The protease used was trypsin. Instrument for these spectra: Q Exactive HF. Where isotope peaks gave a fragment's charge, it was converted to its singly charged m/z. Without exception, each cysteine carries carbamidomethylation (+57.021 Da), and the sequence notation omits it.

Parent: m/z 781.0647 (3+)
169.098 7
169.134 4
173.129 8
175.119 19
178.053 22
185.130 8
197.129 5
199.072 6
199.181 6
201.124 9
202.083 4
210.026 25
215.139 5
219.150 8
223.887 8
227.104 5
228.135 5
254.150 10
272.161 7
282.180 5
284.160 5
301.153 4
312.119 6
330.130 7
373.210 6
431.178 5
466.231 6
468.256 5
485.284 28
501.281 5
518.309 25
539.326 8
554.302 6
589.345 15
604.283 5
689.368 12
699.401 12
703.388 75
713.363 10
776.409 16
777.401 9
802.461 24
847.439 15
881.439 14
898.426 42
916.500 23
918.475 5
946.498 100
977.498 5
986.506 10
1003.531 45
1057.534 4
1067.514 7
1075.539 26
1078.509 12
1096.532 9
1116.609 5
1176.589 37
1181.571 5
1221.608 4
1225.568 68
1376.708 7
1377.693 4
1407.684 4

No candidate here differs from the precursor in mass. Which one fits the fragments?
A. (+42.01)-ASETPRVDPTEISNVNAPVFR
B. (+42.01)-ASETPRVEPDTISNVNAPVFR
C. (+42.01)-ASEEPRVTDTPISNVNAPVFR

A

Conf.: near certain
Fragment assignments: {"y1": 175.119, "y4": 518.309, "y5": 589.345, "y6": 703.388, "y7": 802.461, "y8": 916.500, "y9": 1003.531, "y10": 1116.609, "b3": 330.130, "b4": 431.178, "b8": 898.426, "b10": 1096.532, "b11": 1225.568, "y4-NH3": 501.281, "y9-NH3": 986.506, "b3-H2O": 312.119, "b10-H2O": 1078.509, "b11-H2O++": 604.283, "b13-H2O": 1407.684, "internal AP": 169.098, "internal PV-CO": 169.134, "internal IS-CO": 173.129, "internal PV": 197.129, "internal IS": 201.124, "internal SN": 202.083, "internal SNV": 301.153, "internal PRVD": 468.256}